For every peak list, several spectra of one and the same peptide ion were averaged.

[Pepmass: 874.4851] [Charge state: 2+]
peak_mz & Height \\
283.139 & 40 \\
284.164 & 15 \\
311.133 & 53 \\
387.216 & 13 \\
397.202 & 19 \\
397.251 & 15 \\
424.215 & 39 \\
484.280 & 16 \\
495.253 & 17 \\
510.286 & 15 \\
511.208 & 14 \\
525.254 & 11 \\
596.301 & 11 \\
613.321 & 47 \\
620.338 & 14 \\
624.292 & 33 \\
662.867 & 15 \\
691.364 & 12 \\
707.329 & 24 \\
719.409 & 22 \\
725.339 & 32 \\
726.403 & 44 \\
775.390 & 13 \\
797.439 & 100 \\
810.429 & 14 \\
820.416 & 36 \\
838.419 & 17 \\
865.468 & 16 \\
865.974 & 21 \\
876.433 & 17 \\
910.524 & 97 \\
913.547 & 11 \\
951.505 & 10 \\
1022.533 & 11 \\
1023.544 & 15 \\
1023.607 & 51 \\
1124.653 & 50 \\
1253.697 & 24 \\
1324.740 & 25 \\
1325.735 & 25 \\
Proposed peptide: FYIAETILAIQ[+0.9840]SIHK
Estimated confidence: 99%
Runners-up: none found
Formula: C83H130N18O23 | Theoretical neutral mass: 1746.9556 Da | Bond coverage: 12 of 14
Labelled peaks: 283.139 (a2); 284.164 (y2); 311.133 (b2); 397.251 (y3); 424.215 (b3); 484.280 (y4); 495.253 (b4); 596.301 (y5-NH3); 613.321 (y5); 624.292 (b5); 662.867 (y12 2+); 707.329 (b6-H2O); 719.409 (y13 2+); 725.339 (b6); 726.403 (y6); 797.439 (y7); 810.429 (a7); 820.416 (b7-H2O); 838.419 (b7); 865.468 (precursor-H2O 2+); 865.974 (precursor-H2O 2+ 13C); 910.524 (y8); 951.505 (b8); 1022.533 (b9); 1023.607 (y9); 1124.653 (y10); 1253.697 (y11); 1324.740 (y12); 1325.735 (y12 13C)

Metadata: The analysed material came from Zea mays. Fragmentation technique: CID.